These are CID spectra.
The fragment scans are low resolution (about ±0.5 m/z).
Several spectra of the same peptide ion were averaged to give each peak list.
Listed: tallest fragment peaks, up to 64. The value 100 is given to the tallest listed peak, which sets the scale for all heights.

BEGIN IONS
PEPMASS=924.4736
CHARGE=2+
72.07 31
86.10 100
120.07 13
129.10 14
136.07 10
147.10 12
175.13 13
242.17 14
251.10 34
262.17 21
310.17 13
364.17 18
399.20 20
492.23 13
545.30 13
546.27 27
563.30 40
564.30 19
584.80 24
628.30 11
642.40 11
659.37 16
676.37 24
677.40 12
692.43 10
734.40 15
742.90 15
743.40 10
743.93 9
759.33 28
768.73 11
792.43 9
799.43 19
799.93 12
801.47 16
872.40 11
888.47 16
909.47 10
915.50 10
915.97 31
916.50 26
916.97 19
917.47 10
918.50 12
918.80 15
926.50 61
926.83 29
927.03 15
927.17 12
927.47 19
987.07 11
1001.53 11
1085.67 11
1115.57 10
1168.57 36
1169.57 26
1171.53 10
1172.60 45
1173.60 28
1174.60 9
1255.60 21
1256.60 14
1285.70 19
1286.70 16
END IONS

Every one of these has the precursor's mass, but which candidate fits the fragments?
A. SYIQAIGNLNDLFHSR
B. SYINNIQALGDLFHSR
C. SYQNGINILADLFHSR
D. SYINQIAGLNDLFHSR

A
How many b and y ions match? 17 for A, 10 for B, 7 for C and 11 for D.

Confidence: 0.99
Peaks accounted for:
86.10 → imm L/I
120.07 → imm F
136.07 → imm Y
175.13 → y1
251.10 → b2
262.17 → y2
364.17 → b3
399.20 → y3
492.23 → b4
545.30 → b5-H2O
546.27 → y4 or b5-NH3
563.30 → b5
564.30 → b5+i
659.37 → y5 or b6-NH3
676.37 → b6
677.40 → b6+i
742.90 → y13²⁺
799.43 → y14²⁺
888.47 → y7
915.50 → parent-H2O²⁺
1001.53 → y8
1115.57 → y9
1171.53 → b11-H2O
1172.60 → y10
1173.60 → y10+i
1285.70 → y11
1286.70 → y11+i